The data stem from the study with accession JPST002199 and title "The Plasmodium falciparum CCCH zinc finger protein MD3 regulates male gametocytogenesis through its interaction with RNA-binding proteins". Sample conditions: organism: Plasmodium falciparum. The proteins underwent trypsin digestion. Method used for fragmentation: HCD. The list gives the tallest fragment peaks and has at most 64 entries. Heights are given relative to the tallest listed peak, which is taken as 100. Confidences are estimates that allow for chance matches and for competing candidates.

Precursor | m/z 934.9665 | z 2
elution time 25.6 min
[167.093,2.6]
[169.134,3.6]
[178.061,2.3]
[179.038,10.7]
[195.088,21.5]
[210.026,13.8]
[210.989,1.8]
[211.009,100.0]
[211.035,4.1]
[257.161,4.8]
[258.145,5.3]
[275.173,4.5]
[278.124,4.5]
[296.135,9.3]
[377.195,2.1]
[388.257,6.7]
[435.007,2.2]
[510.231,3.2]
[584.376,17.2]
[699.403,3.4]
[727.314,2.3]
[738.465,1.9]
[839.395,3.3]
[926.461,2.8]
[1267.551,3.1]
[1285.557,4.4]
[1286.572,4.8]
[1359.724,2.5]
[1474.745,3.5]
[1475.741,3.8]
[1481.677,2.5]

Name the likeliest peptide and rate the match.
GHTVDSELTTEDPVIQK - high

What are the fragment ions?
275.173 is y2+, 388.257 is y3+, 584.376 is y5+, 699.403 is y6+, 1359.724 is y12+, 1474.745 is y13+, 195.088 is b2+, 296.135 is b3+, 510.231 is b5+, 839.395 is b8+, 1285.557 is b12+, 1481.677 is b14+, 257.161 is y2-H2O+, 258.145 is y2-NH3+, 278.124 is b3-H2O+, 377.195 is b4-H2O+, 1267.551 is b12-H2O+, 167.093 is a2+, 926.461 is precursor-NH3++, 1475.741 is y13+ M+1

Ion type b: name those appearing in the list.
b2, b3, b5, b8, b12 and b14.

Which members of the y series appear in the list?
y2, y3, y5, y6, y12 and y13.

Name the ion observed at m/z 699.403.
The m/z 699.403 peak is y6+, meaning the last 6 residues (DPVIQK), charge 1+.

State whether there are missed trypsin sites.
No missed sites.